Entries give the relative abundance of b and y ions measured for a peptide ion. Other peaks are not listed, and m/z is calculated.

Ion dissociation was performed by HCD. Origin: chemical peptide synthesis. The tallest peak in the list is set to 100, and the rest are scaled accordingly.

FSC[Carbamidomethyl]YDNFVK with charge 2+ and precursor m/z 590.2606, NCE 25
147.1128	18	y1
235.1077	43	b2
246.1812	8	y2
393.2496	4	y3
395.1384	9	b3
473.2104	66	y7²⁺
507.2926	11	y4
516.7264	23	y8²⁺
558.2017	1	b4
622.3195	28	y5
673.2286	2	b5
785.3828	69	y6
787.2715	3	b6
934.3400	2	b7
945.4135	100	y7
1032.4456	66	y8

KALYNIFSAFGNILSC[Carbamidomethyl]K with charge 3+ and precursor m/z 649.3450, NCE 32
147.1128	18	y1
200.1394	9	b2
295.6685	3	b5²⁺
307.1435	22	y2
313.2234	7	b3
352.2105	5	b6²⁺
394.1755	78	y3
469.2607	6	b8²⁺
469.7419	15	y8²⁺
476.2867	9	b4
507.2596	83	y4
578.3135	4	b10²⁺
590.3297	34	b5
606.8242	5	b11²⁺
620.3436	22	y5
703.4138	84	b6
720.3877	12	b13²⁺
734.3865	23	y6
791.4080	100	y7
850.4822	20	b7
937.5142	18	b8
938.4764	60	y8
1008.5513	45	b9
1096.5455	37	y10
1155.6198	4	b10
1212.6411	5	b11
1243.6140	8	y11
1326.6841	11	b12

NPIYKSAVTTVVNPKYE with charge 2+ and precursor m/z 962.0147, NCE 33
148.0604	13	y1
212.1030	35	b2
311.1237	10	y2
325.1870	100	b3
439.2187	18	y3
488.2504	33	b4
536.2715	87	y4
616.3453	12	b5
650.3144	30	y5
654.3457	14	y12²⁺
718.3932	12	y13²⁺
873.4828	19	b8
888.4882	89	b16²⁺
1050.5466	17	y9
1149.6150	16	y10
1273.7151	15	b12
1307.6842	39	y12
1387.7579	14	b13
1598.8424	24	y14

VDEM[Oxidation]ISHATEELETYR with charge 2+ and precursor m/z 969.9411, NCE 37
175.1190	30	y1
215.1026	45	b2
338.1823	15	y2
344.1452	50	b3
439.2299	36	y3
491.1806	22	b4
568.2725	13	y4
624.7964	17	y10²⁺
668.3124	13	y11²⁺
681.3566	30	y5
810.3992	23	y6
862.8934	4	y14²⁺
939.4418	26	y7
1040.4895	79	y8
1111.5266	100	y9
1248.5854	48	y10
1335.6176	65	y11
1448.7015	18	y12

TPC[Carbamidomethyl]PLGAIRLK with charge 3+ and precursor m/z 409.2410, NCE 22
147.1128	6	y1
199.1077	18	b2
265.1947	6	y4²⁺
300.7132	4	y5²⁺
329.2239	7	y6²⁺
359.1384	4	b3
385.7660	3	y7²⁺
416.2980	4	y3
434.2924	44	y8²⁺
456.1911	7	b4
483.7631	3	b9²⁺
514.3077	100	y9²⁺
529.3820	10	y4
540.3051	6	b10²⁺
562.8340	66	y10²⁺
569.2752	2	b5
600.4191	4	y5
626.2966	6	b6
657.4406	20	y6
697.3338	4	b7
867.5775	7	y8